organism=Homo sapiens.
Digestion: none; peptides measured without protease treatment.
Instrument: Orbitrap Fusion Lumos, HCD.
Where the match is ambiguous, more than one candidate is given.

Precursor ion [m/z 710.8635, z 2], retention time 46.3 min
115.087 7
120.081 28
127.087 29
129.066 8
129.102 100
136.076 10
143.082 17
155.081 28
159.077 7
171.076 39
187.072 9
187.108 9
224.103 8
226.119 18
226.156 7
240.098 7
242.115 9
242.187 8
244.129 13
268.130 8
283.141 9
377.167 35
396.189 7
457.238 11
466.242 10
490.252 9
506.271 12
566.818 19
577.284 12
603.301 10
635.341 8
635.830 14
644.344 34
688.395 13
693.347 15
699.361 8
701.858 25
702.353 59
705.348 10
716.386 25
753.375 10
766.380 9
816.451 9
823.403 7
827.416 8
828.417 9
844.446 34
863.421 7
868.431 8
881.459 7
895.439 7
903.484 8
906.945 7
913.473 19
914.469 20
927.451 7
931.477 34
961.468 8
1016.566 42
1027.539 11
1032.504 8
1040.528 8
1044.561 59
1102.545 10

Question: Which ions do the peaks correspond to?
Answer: 377.17 y3, 490.25 y4, 577.28 y5, 705.35 y6, 603.30 b5, 716.39 b6, 844.45 b7, 931.48 b8, 466.24 b8++, 1044.56 b9, 644.34 b11++, 699.36 b6-NH3, 827.42 b7-NH3, 913.47 b8-H2O, 457.24 b8-H2O++, 1027.54 b9-NH3, 635.34 b11-H2O++, 635.83 b11-NH3++, 688.40 a6, 816.45 a7, 903.48 a8, 1016.57 a9, 701.86 precursor-H2O++, 702.35 precursor-NH3++, 242.19 internal-LK, 244.13 internal-KD, 120.08 Imm-F, 914.47 b8-H2O isotope

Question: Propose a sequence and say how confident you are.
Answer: QRNGFIQSLKDD
Reliability: 99%

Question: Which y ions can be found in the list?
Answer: y3, y4, y5 and y6.

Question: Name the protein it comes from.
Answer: Immunoglobulin G-binding protein A (spa, P38507, Staphylococcus aureus), residues 60 to 71.

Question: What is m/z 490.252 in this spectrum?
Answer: The ion at m/z 490.252 is y4, corresponding to the last 4 residues (LKDD), charge 1+.